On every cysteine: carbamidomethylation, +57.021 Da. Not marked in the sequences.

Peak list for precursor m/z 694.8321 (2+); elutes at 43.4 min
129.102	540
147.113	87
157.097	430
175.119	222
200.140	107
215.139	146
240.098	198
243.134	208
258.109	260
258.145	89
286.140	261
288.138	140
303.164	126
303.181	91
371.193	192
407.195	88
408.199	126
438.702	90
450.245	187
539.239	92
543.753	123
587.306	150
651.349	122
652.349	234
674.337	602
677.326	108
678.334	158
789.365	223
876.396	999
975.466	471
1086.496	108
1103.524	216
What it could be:
* [Carbamyl]-LEQVSDSHFQR	0.99
Formula: C58H89N19O21; Calculated monoisotopic mass: 1387.6480 Da; Mass error: +1.2 ppm; Share of listed intensity explained: 71%; Bonds covered: 10 of 10
Annotated peaks: 175.12 -> y1+ +R, 303.18 -> y2+ +Q, 450.25 -> y3+ +F, 587.31 -> y4+ +H, 674.34 -> y5+ +S, 789.37 -> y6+ +D, 876.40 -> y7+ +S, 438.70 -> y7++, 975.47 -> y8+ +V, 1103.52 -> y9+ +Q, 157.10 -> b1+ +[Carbamyl]-L, 286.14 -> b2+ +E, 1086.50 -> b9+, 129.10 -> a1+, 258.15 -> a2+, 240.10 -> int(EQ-H2O), 258.11 -> int(EQ)

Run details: The sample was obtained from Homo sapiens. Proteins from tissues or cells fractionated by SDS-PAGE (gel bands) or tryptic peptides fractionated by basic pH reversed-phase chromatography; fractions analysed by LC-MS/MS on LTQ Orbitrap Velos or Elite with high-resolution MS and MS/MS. Conditions of this sample: clinical group: histologically normal; time: adult; material: CD4+ T cells; extract: basic reversed-phase peptide fractionation; method: basic reversed-phase fractionation, LTQ Orbitrap Elite; fraction: 17. The sample was digested using trypsin. Precursor fragmentation: HCD.